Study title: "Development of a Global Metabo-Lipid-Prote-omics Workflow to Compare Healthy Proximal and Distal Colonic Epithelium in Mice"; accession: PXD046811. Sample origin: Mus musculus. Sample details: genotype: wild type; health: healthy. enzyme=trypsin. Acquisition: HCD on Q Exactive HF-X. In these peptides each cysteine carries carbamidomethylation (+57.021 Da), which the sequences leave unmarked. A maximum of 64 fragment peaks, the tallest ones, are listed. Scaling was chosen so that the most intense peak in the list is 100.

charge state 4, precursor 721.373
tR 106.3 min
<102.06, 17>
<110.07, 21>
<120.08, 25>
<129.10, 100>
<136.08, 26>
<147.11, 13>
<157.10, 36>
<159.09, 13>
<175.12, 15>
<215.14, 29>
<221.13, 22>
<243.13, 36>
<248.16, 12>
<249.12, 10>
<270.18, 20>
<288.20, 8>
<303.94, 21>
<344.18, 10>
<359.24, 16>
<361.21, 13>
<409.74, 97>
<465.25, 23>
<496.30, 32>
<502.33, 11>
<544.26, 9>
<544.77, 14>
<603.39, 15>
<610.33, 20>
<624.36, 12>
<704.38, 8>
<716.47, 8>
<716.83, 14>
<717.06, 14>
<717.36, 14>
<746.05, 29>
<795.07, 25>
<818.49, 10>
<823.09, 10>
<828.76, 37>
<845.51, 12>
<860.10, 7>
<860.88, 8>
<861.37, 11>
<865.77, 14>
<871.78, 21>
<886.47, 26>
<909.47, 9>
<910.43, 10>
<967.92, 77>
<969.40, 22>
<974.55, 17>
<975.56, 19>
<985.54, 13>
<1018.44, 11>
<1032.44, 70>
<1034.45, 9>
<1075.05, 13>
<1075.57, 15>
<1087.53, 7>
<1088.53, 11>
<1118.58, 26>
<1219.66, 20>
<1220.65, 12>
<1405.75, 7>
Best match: GVLETFSGTETNKIWPHVYSFLQTK [0.99]
Modifications: none | Calculated mass: 2881.4650 Da | Share of listed intensity explained: 41%
Assignments:
  147.11 y1
  248.16 y2
  886.47 y7
  985.54 y8
  1219.66 y10
  610.33 y10 2+
  1405.75 y11
  1075.05 y18 2+
  1118.58 y19 2+
  746.05 y19 3+
  795.07 y20 3+
  828.76 y21 3+
  871.78 y22 3+
  909.47 y23 3+
  157.10 b2
  270.18 b3
  129.10 a2
  344.18 internal LET
  102.06 imm. E
  110.07 imm. H
  120.08 imm. F
  136.08 imm. Y
  159.09 imm. W
Likely co-fragmented peptide: LAGRLESMNDVEELTTLLR/3 at m/z 720.72, with y1 175.12, y2 288.20, y4 502.33, y5 603.39, y6 716.47, y7 845.51, y8 974.55